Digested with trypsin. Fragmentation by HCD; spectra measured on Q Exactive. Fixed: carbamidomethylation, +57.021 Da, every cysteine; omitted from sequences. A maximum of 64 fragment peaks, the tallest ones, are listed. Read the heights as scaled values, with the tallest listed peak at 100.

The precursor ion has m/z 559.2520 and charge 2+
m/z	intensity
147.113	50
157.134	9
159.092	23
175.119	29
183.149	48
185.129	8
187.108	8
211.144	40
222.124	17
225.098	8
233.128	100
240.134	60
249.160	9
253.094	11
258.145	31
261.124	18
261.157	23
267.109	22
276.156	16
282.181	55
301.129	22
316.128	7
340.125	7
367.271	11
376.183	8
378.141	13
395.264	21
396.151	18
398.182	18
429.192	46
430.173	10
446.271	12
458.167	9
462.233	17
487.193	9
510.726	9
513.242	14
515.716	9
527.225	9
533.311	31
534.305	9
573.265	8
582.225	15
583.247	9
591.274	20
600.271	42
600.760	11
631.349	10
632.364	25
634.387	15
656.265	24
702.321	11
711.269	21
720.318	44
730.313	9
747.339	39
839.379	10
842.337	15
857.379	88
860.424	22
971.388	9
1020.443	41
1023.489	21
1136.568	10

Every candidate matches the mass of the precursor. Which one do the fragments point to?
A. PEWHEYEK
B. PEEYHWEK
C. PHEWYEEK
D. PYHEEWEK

Option D: PYHEEWEK. How many b and y ions does each candidate match? 6 for A, 8 for B, 6 for C and 15 for D.

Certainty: very high
Fragment assignments: 147.11 [y1]; 159.09 [imm W]; 233.13 [a2]; 258.15 [y2-18]; 261.12 [b2]; 267.11 [internal HE]; 276.16 [y2]; 301.13 [internal YH]; 316.13 [internal EW]; 378.14 [internal HEE-18]; 396.15 [internal HEE]; 398.18 [b3]; 429.19 [y6^2]; 430.17 [internal YHE]; 462.23 [y3]; 510.73 [y7^2]; 527.23 [b4]; 573.27 [y4-18]; 591.27 [y4]; 656.27 [b5]; 720.32 [y5]; 839.38 [y6-18]; 842.34 [b6]; 857.38 [y6]; 971.39 [b7]; 1020.44 [y7]